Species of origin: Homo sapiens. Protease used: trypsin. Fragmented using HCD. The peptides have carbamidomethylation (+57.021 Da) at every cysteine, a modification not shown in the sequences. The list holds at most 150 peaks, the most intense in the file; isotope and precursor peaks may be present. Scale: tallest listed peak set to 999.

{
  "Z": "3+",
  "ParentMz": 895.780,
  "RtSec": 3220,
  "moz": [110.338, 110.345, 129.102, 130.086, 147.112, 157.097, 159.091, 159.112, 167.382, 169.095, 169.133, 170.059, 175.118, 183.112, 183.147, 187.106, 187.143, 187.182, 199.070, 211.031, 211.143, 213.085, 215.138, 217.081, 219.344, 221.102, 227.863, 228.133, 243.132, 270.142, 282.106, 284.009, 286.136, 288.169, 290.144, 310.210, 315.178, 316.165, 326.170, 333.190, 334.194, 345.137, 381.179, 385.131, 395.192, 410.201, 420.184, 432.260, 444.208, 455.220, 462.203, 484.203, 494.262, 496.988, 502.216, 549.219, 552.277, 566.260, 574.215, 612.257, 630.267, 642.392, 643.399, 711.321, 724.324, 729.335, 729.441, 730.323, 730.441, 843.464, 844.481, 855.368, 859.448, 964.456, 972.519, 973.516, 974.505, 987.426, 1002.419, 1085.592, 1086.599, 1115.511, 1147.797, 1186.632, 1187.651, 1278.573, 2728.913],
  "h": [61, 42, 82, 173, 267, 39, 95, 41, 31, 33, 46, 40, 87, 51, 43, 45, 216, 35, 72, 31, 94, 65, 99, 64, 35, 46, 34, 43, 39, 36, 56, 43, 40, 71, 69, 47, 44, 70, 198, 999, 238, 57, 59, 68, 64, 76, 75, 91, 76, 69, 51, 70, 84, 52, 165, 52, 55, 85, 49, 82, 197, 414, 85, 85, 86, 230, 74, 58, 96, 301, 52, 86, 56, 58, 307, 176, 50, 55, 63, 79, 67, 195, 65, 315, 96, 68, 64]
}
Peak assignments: 147.112 y1, 333.190 y2, 432.260 y3, 642.392 y5, 729.441 y6, 843.464 y7, 972.519 y8, 1085.592 y9, 1186.632 y10, 286.136 b3, 502.216 b5, 630.267 b6, 729.335 b7, 987.426 b10, 129.102 y1-H2O, 130.086 y1-NH3, 315.178 y2-H2O, 316.165 y2-NH3, 484.203 b5-H2O, 612.257 b6-H2O, 711.321 b7-H2O, 159.112 int VS-CO, 169.095 int VS-H2O, 183.147 int PL-CO, 187.106 int VS, 187.143 int TL-CO, 199.070 int SE-H2O, 211.143 int PL, 215.138 int TL, 217.081 int SE, 228.133 int QV, 243.132 int LE, 310.210 int PLV, 326.170 int PVE, 345.137 int SEQ, 444.208 int VSEQ, 159.091 W immonium, 334.194 y2 isotope, 643.399 y5 isotope, 730.441 y6 isotope, 973.516 y8 isotope, 1086.599 y9 isotope
Top candidate: ADVSEQVSNGPVESVTLENSPLVWK isolated at M+1
Conf.: 90%
Modifications: none
Theoretical neutral mass: 2683.3341 Da
Matched intensity: 69%
Bond coverage: 14 of 24
Taxon: Homo sapiens
Residues the ladder does not order: A1-V3, S4-E5, S8-G10, P11-V15, P21-L22